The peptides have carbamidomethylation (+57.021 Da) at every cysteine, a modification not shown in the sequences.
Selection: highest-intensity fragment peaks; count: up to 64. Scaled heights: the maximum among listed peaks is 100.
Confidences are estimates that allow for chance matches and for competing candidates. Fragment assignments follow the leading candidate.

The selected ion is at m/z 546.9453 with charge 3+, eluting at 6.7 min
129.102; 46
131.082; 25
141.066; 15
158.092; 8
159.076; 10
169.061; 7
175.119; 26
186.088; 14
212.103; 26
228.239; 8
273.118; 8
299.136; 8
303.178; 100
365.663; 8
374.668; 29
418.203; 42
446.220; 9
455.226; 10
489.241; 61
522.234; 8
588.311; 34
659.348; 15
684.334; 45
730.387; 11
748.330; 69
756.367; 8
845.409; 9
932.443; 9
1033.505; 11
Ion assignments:
175.119 → y1 +R
303.178 → y3 +AG
418.203 → y4 +N[Deamidated]
489.241 → y5 +A
588.311 → y6 +V
659.348 → y7 +A
730.387 → y8 +A
845.409 → y9 +D
932.443 → y10 +S
455.226 → b9++
158.092 → y1-NH3
446.220 → b9-H2O++
Best hit: KPAATHTSDAAVAN[Deamidated]AGR
Assignment confidence: very strong, 99%
Alternative assignments: none close
PTMs: deamidation on N14
Calculated mass: 1637.8121 Da
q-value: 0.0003
From protein: Response regulator (MXAN_2050, Q1DAP4)
Location: 676-692
Observed mass: 1637.814 Da
Residues whose order the peaks leave open: K1-T7, A15-G16

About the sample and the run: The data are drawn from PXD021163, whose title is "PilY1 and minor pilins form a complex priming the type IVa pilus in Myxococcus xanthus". The sample under study is from Myxococcus xanthus DK 1622. Cells lysed in 2% SLS at 95 °C, reduced (TCEP), alkylated (iodoacetamide), acetone precipitated, trypsin digested, C18 desalted; nanoLC C18 120 min gradient on Q Exactive Plus, data-dependent MS/MS, label-free quantification (iBAQ). The proteins had been digested by trypsin.